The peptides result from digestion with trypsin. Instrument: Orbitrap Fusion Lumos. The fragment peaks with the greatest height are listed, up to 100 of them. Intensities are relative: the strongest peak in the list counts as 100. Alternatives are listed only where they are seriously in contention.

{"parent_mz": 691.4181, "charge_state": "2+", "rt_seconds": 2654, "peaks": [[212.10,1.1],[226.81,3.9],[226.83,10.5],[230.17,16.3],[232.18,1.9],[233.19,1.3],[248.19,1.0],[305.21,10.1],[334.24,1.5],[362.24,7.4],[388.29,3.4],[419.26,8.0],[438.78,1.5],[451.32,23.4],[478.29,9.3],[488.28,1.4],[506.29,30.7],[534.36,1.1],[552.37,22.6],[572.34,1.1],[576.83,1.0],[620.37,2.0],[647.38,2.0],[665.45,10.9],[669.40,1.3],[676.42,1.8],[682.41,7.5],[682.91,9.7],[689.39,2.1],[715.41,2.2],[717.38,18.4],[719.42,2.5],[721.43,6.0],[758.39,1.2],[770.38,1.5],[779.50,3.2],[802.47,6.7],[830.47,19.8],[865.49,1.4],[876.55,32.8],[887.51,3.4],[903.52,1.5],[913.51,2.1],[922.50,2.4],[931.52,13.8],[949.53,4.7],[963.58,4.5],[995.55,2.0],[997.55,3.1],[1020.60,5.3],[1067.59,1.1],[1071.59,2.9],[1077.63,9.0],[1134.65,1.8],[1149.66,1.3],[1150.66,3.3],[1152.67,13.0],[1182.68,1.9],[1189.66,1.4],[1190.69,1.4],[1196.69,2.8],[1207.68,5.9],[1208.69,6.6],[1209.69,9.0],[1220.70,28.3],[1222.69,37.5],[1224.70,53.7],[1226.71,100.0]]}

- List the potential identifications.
  #1 (tmtpro)-GGSPNLTK(tmtpro) 0.99

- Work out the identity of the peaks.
  305.21  intact tag
334.24  a1
362.24  b1
419.26  b2
438.78  y5^2
451.32  y1
478.29  a3
488.28  b3-18
506.29  b3
534.36  y2-18
552.37  y2
665.45  y3
682.41  precursor-18^2
682.91  precursor-17^2
689.39  a5
717.38  b5
779.50  y4
802.47  a6
830.47  b6
876.55  y5
903.52  a7
913.51  b7-18
931.52  b7
963.58  y6
1020.60  y7

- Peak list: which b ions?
  b1, b2, b3, b5, b6 and b7.

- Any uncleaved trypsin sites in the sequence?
  No, none.